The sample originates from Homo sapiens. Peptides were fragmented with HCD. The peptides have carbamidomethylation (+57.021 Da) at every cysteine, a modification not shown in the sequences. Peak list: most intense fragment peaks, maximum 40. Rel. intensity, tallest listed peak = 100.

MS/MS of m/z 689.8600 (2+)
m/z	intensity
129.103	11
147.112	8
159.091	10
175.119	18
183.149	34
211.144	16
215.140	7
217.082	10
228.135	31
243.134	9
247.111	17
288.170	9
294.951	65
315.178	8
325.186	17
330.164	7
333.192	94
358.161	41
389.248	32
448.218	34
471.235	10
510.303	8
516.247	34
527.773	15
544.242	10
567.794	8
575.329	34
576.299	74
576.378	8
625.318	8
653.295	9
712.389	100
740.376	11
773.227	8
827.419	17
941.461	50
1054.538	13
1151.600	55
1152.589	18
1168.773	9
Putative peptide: INPLNDHWTLR (90%)
Mods: none; Share of listed intensity explained: 55%; Cleavages seen: 8 of 10; From protein: TAF6-like RNA polymerase II p300/CBP-associated factor-associated factor 65 kDa subunit 6L (TAF6L, Q9Y6J9); Taxon: Homo sapiens; Order taken from the database: I1-N2, T9-L10
Annotated peaks: {"175.119": "y1", "389.248": "y3", "575.329": "y4", "712.389": "y5", "827.419": "y6", "941.461": "y7", "471.235": "y7++", "1054.538": "y8", "527.773": "y8++", "1151.600": "y9", "576.299": "y9++", "228.135": "b2", "325.186": "b3", "567.794": "y9-NH3++", "183.149": "internal-PL-CO", "211.144": "internal-PL", "215.140": "internal-TL", "159.091": "immonium W"}